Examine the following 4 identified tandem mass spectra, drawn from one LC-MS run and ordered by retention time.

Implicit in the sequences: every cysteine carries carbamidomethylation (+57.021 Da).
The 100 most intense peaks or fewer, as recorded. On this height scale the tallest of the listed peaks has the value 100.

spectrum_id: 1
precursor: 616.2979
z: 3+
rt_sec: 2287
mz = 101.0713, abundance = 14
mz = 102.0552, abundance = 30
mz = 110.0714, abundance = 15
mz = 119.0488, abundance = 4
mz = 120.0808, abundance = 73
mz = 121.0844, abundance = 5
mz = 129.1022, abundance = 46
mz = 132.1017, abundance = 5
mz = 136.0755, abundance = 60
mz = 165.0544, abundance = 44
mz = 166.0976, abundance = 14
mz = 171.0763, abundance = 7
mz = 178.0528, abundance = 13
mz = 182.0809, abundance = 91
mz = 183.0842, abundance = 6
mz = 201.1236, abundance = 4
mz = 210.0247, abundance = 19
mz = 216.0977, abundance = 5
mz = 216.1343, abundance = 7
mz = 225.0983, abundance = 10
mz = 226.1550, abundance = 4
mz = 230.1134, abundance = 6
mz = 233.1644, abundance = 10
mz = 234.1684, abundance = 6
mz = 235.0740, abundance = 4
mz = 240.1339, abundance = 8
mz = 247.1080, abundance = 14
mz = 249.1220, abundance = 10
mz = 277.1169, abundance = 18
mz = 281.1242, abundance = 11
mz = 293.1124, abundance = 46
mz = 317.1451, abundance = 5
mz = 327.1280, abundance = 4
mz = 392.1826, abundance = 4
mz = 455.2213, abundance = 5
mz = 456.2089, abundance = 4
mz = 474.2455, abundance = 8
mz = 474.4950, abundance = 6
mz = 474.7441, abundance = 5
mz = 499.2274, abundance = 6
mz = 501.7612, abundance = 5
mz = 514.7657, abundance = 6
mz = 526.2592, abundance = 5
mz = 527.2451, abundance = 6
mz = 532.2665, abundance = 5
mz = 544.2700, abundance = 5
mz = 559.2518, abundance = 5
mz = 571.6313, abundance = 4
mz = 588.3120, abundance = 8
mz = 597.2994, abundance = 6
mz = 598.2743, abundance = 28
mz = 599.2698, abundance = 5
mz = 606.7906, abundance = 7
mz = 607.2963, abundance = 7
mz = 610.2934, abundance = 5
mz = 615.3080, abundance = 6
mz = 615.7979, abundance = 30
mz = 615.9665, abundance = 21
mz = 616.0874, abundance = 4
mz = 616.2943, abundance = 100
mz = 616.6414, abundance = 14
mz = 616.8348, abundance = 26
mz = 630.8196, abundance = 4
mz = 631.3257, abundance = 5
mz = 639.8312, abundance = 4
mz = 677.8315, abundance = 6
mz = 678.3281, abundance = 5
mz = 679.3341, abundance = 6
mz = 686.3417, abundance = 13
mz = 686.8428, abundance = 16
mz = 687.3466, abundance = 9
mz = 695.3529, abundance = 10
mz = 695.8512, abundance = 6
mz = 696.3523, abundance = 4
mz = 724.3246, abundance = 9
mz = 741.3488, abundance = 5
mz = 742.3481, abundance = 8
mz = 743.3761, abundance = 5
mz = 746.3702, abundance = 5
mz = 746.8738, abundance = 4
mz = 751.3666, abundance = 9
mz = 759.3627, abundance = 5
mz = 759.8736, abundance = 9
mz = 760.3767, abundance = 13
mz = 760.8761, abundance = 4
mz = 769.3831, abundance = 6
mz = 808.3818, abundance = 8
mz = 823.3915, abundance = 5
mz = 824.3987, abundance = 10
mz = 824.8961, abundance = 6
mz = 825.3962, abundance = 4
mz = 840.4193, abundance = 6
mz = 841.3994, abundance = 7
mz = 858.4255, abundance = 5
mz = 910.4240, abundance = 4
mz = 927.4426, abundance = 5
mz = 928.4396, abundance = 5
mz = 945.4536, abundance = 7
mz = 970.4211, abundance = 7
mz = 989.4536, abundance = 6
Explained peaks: 182.0809 (y1 +Y), 989.4536 (y8), 216.0977 (b2 +QS), 544.2700 (b5 +EKA), 759.3627 (b8 +AGS), 858.4255 (b9 +V), 945.4536 (b10 +S), 631.3257 (b13++ +KST), 695.3529 (b14++ +Q), 293.1124 (y2-H2O), 327.1280 (b3-H2O), 455.2213 (b4-H2O), 456.2089 (b4-NH3), 526.2592 (b5-H2O), 527.2451 (b5-NH3), 597.2994 (b6-H2O), 598.2743 (b6-NH3), 741.3488 (b8-H2O), 840.4193 (b9-H2O), 841.3994 (b9-NH3), 927.4426 (b10-H2O), 686.3417 (b14-H2O++), 686.8428 (b14-NH3++), 759.8736 (b15-H2O++), 760.3767 (b15-NH3++), 824.3987 (b16-H2O++), 101.0713 (a1), 317.1451 (a3), 610.2934 (prec-H2O+++), 616.2943 (prec+++), 216.1343 (int. SK), 230.1134 (int. TQ), 249.1220 (int. FE-CO), 277.1169 (int. FE), 102.0552 (immonium E), 120.0808 (immonium F), 136.0755 (immonium Y), 121.0844 (immonium F isotope), 183.0842 (y1 isotope), 687.3466 (b14-NH3++ isotope), 695.8512 (b14++ isotope), 696.3523 (b14++ 2nd isotope), 760.8761 (b15-NH3++ isotope), 824.8961 (b16-H2O++ isotope), 825.3962 (b16-H2O++ 2nd isotope), 928.4396 (b10-H2O isotope)
Peptide: QSEKAAGSVSKSTQFEY (firm)
Modified residues: none | Calculated mass: 1845.8745 Da | Protein's organism: Homo sapiens

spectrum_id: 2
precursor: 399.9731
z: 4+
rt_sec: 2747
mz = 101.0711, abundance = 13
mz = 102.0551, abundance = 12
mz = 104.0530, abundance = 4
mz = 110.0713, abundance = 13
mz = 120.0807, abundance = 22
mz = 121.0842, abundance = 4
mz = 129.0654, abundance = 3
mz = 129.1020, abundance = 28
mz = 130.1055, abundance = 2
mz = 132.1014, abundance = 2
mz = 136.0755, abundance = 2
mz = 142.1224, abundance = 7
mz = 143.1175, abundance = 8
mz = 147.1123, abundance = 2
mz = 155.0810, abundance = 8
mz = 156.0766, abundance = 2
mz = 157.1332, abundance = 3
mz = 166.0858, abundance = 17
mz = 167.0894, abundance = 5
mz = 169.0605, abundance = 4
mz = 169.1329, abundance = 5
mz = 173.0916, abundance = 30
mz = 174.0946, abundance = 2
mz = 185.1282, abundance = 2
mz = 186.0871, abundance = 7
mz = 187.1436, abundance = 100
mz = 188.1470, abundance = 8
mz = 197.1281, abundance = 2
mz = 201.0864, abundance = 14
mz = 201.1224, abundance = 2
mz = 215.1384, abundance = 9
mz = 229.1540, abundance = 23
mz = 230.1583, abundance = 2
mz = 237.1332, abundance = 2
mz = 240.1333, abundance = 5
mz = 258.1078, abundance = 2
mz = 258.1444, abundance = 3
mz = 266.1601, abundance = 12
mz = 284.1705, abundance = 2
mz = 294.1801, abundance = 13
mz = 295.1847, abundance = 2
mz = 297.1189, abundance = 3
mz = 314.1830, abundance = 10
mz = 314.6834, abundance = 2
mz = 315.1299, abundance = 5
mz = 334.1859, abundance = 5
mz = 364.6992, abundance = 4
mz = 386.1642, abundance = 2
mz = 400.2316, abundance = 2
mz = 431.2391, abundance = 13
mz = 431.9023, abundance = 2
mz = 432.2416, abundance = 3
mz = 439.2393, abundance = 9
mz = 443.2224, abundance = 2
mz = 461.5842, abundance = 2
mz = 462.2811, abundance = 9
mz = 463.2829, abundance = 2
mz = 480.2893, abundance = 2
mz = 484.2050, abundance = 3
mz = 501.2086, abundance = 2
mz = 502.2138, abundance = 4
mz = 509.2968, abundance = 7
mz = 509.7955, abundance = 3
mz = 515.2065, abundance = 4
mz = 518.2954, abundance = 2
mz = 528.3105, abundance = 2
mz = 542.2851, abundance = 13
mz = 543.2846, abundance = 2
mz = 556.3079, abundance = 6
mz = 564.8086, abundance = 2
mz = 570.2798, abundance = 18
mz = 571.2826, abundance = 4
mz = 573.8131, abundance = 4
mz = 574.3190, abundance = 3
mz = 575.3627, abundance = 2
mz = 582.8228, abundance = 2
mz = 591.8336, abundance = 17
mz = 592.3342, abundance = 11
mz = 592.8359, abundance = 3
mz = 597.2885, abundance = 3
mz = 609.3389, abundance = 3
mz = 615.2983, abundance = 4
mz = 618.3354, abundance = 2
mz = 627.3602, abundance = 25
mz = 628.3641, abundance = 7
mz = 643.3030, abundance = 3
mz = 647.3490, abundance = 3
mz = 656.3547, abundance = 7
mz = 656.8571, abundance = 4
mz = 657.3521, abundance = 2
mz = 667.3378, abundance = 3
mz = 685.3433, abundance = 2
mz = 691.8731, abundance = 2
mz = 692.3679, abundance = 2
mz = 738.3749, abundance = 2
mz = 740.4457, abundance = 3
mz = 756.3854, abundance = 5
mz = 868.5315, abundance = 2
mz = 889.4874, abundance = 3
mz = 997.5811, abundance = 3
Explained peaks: 166.0858 (y1 +F), 294.1801 (y2 +K), 431.2391 (y3 +H), 627.3602 (y5 +PV), 314.1830 (y5++), 740.4457 (y6 +I), 868.5315 (y7 +K), 997.5811 (y8 +E), 591.8336 (y10++ +GQ), 656.3547 (y11++ +E), 691.8731 (y12++ +A), 461.5842 (y12+++), 215.1384 (b2 +TI), 582.8228 (y10-H2O++), 647.3490 (y11-H2O++), 197.1281 (b2-H2O), 187.1436 (a2), 157.1332 (int. IA-CO), 173.0916 (int. AE-CO), 185.1282 (int. IA), 186.0871 (int. GQ), 201.0864 (int. AE), 237.1332 (int. VH), 240.1333 (int. EK-H2O), 258.1078 (int. QE), 258.1444 (int. EK), 266.1601 (int. HK), 297.1189 (int. EGQ-H2O), 315.1299 (int. EGQ), 334.1859 (int. PVH), 386.1642 (int. AEGQ), 443.2224 (int. GQEK), 462.2811 (int. PVHK), 101.0711 (immonium Q), 102.0551 (immonium E), 110.0713 (immonium H), 120.0807 (immonium F), 121.0842 (immonium F isotope), 167.0894 (y1 isotope), 174.0946 (int. AE-CO isotope), 188.1470 (a2 isotope), 295.1847 (y2 isotope), 314.6834 (y5++ isotope), 432.2416 (y3 isotope), 463.2829 (int. PVHK isotope), 592.3342 (y10++ isotope), 592.8359 (y10++ 2nd isotope), 628.3641 (y5 isotope), 656.8571 (y11++ isotope)
Peptide: TIAEGQEKIPVHKF (firm)
Modified residues: none | Calculated mass: 1595.8671 Da | Protein's organism: Homo sapiens

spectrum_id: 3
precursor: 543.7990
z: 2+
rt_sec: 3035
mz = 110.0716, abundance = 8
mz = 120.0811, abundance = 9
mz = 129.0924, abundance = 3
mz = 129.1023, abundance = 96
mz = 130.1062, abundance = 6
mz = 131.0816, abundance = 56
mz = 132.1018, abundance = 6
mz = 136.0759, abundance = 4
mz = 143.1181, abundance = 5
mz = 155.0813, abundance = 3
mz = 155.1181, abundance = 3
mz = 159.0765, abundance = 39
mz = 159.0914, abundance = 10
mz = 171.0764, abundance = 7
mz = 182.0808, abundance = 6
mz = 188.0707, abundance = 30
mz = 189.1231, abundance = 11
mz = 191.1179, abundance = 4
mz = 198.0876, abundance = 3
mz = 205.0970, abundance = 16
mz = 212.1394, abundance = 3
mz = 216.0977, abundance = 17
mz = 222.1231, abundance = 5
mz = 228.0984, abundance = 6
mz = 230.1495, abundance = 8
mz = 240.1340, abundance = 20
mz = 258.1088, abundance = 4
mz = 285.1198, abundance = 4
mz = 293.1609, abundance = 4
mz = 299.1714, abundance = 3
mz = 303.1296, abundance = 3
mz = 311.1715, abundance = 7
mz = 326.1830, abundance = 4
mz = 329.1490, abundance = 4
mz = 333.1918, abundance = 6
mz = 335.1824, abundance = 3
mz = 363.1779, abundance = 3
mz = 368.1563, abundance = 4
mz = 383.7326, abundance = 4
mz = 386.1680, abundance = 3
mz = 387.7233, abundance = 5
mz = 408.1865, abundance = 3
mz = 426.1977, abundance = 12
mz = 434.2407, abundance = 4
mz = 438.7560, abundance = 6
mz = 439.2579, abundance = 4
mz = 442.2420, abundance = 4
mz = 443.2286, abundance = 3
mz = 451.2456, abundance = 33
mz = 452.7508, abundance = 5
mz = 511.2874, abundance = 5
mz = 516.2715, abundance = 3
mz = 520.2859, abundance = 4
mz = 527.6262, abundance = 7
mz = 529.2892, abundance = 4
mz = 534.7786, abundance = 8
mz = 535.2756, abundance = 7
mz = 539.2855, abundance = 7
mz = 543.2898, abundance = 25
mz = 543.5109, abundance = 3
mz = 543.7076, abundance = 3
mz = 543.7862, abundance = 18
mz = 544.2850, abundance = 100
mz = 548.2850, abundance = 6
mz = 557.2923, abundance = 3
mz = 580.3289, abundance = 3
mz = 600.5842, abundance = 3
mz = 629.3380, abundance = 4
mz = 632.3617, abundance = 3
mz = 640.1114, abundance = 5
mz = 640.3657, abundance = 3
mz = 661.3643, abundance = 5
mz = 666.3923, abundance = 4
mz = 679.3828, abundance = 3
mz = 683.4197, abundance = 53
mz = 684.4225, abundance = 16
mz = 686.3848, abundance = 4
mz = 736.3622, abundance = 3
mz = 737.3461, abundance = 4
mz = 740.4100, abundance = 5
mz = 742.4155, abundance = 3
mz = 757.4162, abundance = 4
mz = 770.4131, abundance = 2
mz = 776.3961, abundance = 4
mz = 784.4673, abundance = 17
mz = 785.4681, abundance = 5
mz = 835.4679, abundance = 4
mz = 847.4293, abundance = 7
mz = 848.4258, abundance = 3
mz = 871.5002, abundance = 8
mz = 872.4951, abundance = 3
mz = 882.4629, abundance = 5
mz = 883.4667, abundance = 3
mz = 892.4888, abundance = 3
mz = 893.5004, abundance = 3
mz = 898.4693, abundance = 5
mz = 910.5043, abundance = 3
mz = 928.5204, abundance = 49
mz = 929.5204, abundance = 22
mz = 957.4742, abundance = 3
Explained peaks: 132.1018 (y1 +L), 189.1231 (y2 +G), 683.4197 (y6), 784.4673 (y7 +T), 871.5002 (y8 +S), 928.5204 (y9 +G), 159.0765 (b2 +SA), 216.0977 (b3 +G), 303.1296 (b4 +S), 770.4131 (b8), 898.4693 (b9 +Q), 299.1714 (y3-H2O), 666.3923 (y6-NH3), 383.7326 (y7-H2O++), 910.5043 (y9-H2O), 198.0876 (b3-H2O), 285.1198 (b4-H2O), 386.1680 (b5-H2O), 131.0816 (a2), 742.4155 (a8), 442.2420 (int. STPR), 684.4225 (y6 isotope), 785.4681 (y7 isotope), 929.5204 (y9 isotope)
Peptide: SAGSTPRIQGL (firm)
Modified residues: none | Calculated mass: 1085.5829 Da | Protein's organism: Homo sapiens

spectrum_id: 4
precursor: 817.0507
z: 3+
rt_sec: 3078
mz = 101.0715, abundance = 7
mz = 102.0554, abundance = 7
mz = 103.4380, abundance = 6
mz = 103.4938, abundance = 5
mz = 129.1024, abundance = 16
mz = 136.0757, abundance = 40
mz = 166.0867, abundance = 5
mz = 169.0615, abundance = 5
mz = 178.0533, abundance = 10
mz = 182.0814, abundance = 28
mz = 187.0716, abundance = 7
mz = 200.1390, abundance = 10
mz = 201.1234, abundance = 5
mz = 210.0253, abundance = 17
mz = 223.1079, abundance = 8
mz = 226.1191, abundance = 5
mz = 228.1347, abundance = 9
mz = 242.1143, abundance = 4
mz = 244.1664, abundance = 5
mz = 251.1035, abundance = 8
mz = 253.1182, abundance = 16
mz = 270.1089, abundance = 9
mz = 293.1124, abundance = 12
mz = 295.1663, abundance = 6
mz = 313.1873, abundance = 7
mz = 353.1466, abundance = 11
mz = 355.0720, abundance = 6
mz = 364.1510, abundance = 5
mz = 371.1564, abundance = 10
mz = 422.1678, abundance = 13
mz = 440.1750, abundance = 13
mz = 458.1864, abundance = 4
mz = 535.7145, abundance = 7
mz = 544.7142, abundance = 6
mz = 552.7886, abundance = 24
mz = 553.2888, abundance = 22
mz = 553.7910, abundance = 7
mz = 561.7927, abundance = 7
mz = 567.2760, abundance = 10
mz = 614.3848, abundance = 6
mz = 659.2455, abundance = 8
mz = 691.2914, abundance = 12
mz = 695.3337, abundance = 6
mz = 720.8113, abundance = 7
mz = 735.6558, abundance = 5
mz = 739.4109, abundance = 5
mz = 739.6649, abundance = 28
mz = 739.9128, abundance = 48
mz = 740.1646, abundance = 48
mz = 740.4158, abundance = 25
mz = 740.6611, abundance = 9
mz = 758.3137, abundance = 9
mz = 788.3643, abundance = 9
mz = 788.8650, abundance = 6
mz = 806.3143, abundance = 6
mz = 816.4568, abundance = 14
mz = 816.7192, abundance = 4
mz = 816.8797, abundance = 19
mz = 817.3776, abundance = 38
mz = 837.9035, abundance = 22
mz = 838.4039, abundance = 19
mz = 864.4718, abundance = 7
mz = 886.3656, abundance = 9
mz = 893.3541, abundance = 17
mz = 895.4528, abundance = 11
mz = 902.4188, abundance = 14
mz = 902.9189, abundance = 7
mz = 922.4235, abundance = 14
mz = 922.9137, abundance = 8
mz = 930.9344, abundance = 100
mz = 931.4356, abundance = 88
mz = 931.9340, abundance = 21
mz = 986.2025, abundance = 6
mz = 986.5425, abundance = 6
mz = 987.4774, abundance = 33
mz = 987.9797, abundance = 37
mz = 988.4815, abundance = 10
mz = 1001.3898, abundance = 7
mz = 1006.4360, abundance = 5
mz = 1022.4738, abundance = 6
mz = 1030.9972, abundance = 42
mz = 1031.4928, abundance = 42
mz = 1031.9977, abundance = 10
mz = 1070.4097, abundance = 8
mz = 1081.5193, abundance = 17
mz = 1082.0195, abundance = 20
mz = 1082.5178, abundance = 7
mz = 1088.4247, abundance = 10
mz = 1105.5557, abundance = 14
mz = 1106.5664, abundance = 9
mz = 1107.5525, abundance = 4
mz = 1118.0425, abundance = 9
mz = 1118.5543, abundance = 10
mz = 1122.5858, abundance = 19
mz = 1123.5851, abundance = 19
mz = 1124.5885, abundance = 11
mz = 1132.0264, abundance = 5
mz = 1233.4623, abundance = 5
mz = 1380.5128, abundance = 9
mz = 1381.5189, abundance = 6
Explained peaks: 691.2914 (y5), 806.3143 (y6 +D), 893.3541 (y7 +S), 1006.4360 (y8 +L), 788.3643 (y13++), 837.9035 (y14++ +V), 902.4188 (y15++ +E), 930.9344 (y16++ +G), 987.4774 (y17++ +L), 1030.9972 (y18++ +S), 1081.5193 (y19++ +T), 1132.0264 (y20++ +T), 187.0716 (b2 +EG), 922.4235 (y16-NH3++), 1022.4738 (y18-NH3++), 169.0615 (b2-H2O), 270.1089 (b3-H2O), 371.1564 (b4-H2O), 458.1864 (b5-H2O), 102.0554 (a1), 101.0715 (immonium Q), 788.8650 (y13++ isotope), 838.4039 (y14++ isotope), 902.9189 (y15++ isotope), 931.4356 (y16++ isotope), 931.9340 (y16++ 2nd isotope), 987.9797 (y17++ isotope), 988.4815 (y17++ 2nd isotope), 1031.4928 (y18++ isotope), 1031.9977 (y18++ 2nd isotope), 1082.0195 (y19++ isotope), 1082.5178 (y19++ 2nd isotope)
Peptide: EGTTSLGEVRTPSQLSDNNCRQ (firm)
Modified residues: only the fixed ones | Calculated mass: 2448.1299 Da | Protein's organism: Homo sapiens

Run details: Origin (species): Homo sapiens. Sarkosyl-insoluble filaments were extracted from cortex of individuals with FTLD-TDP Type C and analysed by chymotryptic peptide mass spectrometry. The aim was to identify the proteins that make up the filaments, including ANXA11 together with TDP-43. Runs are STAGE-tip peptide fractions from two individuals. Recorded for this sample: material: prefrontal cortex, sarkosyl-insoluble filament extract; clinical group: FTLD-TDP type C; extract: sarkosyl-insoluble, chymotrypsin digest; fraction: 2. Proteolytic enzyme: chymotrypsin. MS2 spectra: HCD, acquired on Q Exactive Plus.